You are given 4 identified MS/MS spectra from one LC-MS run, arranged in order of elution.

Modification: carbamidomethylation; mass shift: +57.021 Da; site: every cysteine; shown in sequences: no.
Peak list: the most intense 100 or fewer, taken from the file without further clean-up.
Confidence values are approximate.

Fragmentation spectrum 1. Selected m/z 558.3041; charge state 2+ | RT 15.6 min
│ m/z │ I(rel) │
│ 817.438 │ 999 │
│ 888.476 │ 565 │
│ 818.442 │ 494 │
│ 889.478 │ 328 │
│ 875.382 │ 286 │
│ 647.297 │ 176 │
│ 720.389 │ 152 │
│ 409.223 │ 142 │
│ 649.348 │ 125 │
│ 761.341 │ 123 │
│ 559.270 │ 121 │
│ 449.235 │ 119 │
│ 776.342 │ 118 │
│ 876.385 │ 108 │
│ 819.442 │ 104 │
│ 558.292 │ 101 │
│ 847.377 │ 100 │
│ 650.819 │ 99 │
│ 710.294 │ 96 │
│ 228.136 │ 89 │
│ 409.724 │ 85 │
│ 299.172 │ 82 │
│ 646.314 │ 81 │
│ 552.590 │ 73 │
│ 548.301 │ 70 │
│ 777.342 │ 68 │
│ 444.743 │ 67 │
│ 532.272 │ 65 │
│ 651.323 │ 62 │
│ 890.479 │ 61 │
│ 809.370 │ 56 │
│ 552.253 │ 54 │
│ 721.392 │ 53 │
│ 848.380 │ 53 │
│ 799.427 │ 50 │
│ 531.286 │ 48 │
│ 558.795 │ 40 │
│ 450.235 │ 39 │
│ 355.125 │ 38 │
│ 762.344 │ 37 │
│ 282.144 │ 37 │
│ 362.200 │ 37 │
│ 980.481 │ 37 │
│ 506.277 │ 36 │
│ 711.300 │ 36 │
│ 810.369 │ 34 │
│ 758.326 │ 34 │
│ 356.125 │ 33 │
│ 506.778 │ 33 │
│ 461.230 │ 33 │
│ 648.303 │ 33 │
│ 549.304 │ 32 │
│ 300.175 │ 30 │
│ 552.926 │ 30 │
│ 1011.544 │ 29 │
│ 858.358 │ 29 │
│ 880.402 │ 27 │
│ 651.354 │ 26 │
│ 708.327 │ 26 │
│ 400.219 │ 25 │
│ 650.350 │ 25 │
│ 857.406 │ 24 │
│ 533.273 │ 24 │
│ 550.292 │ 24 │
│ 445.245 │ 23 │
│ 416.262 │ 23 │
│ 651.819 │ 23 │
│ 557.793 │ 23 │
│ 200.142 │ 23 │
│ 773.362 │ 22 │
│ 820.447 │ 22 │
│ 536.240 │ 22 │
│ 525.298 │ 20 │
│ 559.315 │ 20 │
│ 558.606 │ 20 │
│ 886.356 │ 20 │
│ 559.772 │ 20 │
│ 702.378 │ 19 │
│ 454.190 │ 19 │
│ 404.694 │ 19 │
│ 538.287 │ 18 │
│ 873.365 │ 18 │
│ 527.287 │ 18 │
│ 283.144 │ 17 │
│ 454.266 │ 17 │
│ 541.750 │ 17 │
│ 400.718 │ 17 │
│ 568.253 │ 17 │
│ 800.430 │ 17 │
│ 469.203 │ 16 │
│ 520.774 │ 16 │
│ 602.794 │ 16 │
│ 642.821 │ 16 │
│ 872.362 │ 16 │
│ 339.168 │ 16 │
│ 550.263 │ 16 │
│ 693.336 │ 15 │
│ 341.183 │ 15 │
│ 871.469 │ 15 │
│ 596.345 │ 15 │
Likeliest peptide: NIAPASVTGTGK (0.90)
Mass error: -4.1 ppm
Peak annotations:
200.142  a2
228.136  b2
282.144  b3-NH3
299.172  b3
300.175  b3 13C
362.200  y4
400.219  y9-H2O 2+
400.718  y9-H2O 2+ 13C
409.223  y9 2+
409.724  y9 2+ 13C
444.743  y10 2+
445.245  y10 2+ 13C
649.348  y7
650.350  y7 13C
702.378  y8-H2O
720.389  y8
721.392  y8 13C
799.427  y9-H2O
800.430  y9-H2O 13C
817.438  y9
818.442  y9 13C
819.442  y9 13C2
820.447  y9 13C3
888.476  y10
889.478  y10 13C
890.479  y10 13C2
Probably mixed in: EINDDDLQR (2+, m/z 559.26): y3 416.262, y4 531.286, y5 646.314, y6 761.341, y7 875.382

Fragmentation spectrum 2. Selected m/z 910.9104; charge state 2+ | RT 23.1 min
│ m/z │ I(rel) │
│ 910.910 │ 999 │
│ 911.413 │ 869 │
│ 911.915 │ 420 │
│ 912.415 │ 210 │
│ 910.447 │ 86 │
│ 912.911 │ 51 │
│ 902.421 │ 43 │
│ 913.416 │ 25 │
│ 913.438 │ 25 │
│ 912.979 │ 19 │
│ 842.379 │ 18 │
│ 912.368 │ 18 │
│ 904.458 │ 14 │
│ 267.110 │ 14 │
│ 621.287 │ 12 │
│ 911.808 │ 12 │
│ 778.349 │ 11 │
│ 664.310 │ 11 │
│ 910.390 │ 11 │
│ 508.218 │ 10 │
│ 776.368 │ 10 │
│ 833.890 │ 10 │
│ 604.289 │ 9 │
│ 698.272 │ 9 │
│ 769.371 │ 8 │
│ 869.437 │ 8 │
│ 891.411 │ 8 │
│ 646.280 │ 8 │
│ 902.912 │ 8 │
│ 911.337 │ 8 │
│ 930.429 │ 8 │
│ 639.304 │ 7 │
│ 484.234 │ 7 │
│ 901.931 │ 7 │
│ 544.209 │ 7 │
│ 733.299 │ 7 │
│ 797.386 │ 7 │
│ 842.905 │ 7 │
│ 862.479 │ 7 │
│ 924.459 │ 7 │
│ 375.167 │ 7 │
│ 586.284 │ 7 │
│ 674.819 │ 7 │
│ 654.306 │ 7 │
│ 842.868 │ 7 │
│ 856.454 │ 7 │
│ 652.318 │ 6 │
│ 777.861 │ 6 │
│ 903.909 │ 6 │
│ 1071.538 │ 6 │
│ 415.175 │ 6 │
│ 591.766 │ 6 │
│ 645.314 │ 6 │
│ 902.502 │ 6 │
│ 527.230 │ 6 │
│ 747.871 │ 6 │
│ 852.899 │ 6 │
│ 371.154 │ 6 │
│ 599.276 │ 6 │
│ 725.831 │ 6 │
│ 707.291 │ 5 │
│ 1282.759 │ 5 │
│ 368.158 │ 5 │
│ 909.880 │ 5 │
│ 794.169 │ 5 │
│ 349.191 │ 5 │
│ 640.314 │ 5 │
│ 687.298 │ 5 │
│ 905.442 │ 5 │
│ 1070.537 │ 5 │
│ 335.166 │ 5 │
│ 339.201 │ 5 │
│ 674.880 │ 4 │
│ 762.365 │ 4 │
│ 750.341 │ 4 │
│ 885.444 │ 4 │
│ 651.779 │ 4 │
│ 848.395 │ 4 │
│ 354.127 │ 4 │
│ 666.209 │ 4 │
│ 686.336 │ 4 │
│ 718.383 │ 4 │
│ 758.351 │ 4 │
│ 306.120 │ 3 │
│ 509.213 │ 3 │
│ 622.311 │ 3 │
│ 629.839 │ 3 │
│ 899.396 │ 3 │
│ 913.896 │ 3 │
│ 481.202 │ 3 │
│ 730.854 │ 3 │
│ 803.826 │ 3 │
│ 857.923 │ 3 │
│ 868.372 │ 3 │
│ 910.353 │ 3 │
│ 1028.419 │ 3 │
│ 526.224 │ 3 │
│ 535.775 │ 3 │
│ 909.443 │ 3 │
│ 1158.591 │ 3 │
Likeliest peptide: HETASIHDFSYGVSDR (0.99)
Mass error: -3.5 ppm
Peak annotations:
267.110  b2
368.158  b3
508.218  b5-H2O
526.224  b5
591.766  y10 2+
621.287  b6-H2O
639.304  b6
758.351  b7-H2O
776.368  b7
777.861  y14 2+
842.379  y15 2+
891.411  b8
910.910  parent 2+
911.413  parent 2+ 13C
911.915  parent 2+ 13C2
912.415  parent 2+ 13C3
930.429  y8
1028.419  y9-NH3

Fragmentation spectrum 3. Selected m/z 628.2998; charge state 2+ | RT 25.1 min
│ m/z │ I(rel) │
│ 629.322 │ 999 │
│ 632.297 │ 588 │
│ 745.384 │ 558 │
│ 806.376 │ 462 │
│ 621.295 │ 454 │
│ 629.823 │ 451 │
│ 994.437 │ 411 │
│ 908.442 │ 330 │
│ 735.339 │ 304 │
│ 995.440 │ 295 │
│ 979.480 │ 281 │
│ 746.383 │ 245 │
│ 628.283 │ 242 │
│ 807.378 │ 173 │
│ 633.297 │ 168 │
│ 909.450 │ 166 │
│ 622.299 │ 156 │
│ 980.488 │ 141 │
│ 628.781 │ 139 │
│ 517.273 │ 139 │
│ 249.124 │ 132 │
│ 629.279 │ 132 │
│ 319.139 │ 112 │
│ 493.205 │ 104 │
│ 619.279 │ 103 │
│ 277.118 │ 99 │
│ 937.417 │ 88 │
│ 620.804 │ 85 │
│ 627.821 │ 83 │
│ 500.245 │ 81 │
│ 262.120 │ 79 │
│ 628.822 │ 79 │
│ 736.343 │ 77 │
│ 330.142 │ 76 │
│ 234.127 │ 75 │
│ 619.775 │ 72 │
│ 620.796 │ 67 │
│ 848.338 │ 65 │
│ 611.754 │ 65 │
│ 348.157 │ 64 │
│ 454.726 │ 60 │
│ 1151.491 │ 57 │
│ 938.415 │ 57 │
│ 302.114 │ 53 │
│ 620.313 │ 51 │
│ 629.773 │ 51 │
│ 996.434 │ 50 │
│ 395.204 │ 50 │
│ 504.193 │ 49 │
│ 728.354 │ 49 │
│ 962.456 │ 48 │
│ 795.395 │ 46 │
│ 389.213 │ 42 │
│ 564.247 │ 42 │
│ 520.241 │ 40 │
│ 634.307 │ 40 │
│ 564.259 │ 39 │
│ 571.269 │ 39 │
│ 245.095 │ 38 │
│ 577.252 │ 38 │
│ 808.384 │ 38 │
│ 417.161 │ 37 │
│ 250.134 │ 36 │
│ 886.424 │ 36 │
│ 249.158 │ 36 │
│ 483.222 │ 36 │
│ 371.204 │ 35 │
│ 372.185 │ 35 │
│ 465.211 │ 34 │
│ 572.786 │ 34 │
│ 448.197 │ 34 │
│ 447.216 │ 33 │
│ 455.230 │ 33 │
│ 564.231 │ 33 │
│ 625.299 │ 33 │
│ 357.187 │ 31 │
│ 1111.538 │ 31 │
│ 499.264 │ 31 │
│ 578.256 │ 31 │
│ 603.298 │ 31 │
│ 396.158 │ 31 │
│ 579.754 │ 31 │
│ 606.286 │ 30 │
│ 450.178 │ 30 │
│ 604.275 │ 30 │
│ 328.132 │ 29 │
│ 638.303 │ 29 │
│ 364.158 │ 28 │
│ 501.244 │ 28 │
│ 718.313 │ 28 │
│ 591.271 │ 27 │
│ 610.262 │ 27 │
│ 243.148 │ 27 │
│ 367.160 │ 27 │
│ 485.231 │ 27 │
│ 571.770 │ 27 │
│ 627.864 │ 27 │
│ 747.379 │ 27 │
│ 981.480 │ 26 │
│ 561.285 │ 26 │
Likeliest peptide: EYAFLDQQNK (0.90)
Mass error: -2.4 ppm
Peak annotations:
243.148  y2-H2O
371.204  y3-H2O
372.185  y3-NH3
389.213  y3
493.205  b4-H2O
499.264  y4-H2O
500.245  y4-NH3
501.244  y4-NH3 13C
517.273  y4
606.286  b5-H2O
632.297  y5
633.297  y5 13C
728.354  y6-NH3
745.384  y6
746.383  y6 13C
747.379  y6 13C2

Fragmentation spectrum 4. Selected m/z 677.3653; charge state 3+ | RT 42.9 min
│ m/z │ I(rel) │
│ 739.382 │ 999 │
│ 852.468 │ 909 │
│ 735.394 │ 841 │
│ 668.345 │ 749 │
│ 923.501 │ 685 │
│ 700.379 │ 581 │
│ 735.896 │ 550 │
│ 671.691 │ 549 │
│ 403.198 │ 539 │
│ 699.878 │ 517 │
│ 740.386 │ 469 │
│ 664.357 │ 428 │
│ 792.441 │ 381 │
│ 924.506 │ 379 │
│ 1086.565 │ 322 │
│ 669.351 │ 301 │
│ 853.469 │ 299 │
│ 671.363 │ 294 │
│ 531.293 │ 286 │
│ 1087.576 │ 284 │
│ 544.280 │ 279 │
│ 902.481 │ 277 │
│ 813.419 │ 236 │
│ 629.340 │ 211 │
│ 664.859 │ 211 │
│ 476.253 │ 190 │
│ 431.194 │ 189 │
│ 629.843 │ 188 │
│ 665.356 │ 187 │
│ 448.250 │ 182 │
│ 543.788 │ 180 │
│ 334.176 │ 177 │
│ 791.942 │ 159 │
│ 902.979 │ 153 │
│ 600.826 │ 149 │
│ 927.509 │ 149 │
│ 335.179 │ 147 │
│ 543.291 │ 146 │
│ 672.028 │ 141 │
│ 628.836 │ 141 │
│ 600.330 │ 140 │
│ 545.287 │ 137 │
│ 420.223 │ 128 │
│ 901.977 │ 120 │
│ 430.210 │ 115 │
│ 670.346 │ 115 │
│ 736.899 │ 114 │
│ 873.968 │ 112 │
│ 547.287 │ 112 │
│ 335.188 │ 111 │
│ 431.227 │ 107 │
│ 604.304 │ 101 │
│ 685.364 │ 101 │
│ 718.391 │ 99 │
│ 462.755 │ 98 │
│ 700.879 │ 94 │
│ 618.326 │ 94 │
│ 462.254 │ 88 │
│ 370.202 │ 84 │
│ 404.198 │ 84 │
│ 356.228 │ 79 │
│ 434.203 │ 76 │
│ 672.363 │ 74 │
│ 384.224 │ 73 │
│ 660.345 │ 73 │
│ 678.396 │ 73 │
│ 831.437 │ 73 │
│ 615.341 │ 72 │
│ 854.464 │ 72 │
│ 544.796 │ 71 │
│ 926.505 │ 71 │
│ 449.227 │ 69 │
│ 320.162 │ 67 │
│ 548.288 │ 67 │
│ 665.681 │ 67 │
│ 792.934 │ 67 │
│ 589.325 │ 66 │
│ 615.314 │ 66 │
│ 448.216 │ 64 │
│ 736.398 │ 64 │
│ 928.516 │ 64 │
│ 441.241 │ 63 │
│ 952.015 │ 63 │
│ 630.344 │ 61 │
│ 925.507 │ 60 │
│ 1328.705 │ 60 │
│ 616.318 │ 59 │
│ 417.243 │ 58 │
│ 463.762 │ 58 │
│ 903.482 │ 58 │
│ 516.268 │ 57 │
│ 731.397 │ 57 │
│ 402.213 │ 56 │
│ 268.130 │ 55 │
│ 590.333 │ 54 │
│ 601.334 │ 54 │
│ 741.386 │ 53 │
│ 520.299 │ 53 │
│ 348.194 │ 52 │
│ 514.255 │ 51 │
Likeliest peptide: QVGYLAAAGLYALAHNIER (0.99)
Mass error: -0.2 ppm
Peak annotations:
268.130  b3-NH3
320.162  internal VGY
334.176  internal GYL
370.202  y6 2+
417.243  y3
420.223  a4
430.210  b4-H2O
431.194  b4-NH3
448.216  b4
462.254  y8 2+
462.755  y8 2+ 13C
514.255  y4-NH3
531.293  y4
543.291  b5-H2O
543.788  y9 2+
544.280  b5-NH3
545.287  b5-NH3 13C
600.330  y10 2+
615.314  b6-NH3
628.836  y11 2+
629.340  y11 2+ 13C
629.843  y11 2+ 13C2
630.344  y11 2+ 13C3
664.357  y12 2+
664.859  y12 2+ 13C
665.356  y12 2+ 13C2
668.345  y5
669.351  y5 13C
671.363  parent-H2O 3+
671.691  parent-NH3 3+
672.028  parent-NH3 3+ 13C
672.363  parent-NH3 3+ 13C2
685.364  b7-H2O
699.878  y13 2+
700.379  y13 2+ 13C
700.879  y13 2+ 13C2
735.394  y14 2+
735.896  y14 2+ 13C
736.398  y14 2+ 13C2
739.382  y6
740.386  y6 13C
741.386  y6 13C2
791.942  y15 2+
813.419  b9-H2O
831.437  b9
852.468  y7
853.469  y7 13C
901.977  y17 2+
923.501  y8
924.506  y8 13C
925.507  y8 13C2
926.505  b10-H2O
1086.565  y9
1087.576  y9 13C

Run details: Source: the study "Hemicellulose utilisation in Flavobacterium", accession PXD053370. The origin of the sample is Flavobacterium sp. F52. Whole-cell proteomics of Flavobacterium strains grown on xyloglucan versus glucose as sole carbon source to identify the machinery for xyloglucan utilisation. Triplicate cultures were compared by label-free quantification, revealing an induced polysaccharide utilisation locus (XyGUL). The sample: material: whole cells; medium: minimal A medium with glucose. Proteins were subjected to digestion with trypsin. Measured on Orbitrap Fusion.